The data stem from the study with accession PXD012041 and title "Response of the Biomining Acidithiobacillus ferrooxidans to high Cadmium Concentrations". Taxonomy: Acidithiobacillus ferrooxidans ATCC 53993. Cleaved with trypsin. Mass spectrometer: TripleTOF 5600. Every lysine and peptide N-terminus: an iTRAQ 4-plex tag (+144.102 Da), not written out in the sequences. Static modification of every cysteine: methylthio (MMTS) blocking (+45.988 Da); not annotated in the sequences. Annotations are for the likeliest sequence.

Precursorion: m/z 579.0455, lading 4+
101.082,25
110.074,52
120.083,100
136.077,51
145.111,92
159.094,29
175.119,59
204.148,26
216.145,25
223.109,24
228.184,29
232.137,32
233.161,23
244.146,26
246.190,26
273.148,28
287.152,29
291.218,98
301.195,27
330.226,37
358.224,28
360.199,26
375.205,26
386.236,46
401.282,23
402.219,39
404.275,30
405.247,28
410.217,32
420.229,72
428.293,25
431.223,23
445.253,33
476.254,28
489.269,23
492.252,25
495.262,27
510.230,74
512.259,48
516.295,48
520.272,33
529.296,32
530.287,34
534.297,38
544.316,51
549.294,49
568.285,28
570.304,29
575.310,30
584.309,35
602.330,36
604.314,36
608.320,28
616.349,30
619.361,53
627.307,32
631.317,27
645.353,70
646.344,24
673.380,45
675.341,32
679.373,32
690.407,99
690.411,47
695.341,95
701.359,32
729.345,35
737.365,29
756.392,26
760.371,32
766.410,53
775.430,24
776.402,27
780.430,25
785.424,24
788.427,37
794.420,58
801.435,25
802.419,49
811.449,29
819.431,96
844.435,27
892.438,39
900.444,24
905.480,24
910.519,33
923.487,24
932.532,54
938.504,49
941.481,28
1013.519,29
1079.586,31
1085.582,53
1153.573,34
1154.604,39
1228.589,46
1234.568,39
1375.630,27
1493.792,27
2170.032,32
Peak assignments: 175.119 y1 +R, 619.361 y4 +GKD, 690.407 y5 +A, 819.431 y6 +E, 932.532 y7 +I, 1079.586 y8 +F, 1228.589 y9 +C, 492.252 y11³⁺ +VF, 232.137 b1 +S, 510.230 b3 +YD, 420.229 b5²⁺ +GK, 938.504 b6 +V, 1085.582 b7 +F, 1234.568 b8 +C, 675.341 b14³⁺, 602.330 y4-NH3, 673.380 y5-NH3, 801.435 y6-H2O, 802.419 y6-NH3, 729.345 y11-NH3²⁺, 534.297 b7-H2O²⁺, 204.148 a1, 910.519 a6, 445.253 internal DGK, 544.316 internal DGKV, 120.083 imm F, 136.077 imm Y, 145.111 whole tag
Peptide: SYDGKVFCFIEAGKDR
Estimated confidence: 99%
Chemical formula: C95[13C]9H161N24[15N]3O28S2
Calculated monoisotopic mass: 2312.1659 Da
Precursor error: -5.6 ppm
Cleavages seen: 12 of 15
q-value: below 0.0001
Neutral mass: 2312.153 Da
Order not fixed by the main ion series: Y2-D3, G4-K5, G13-K14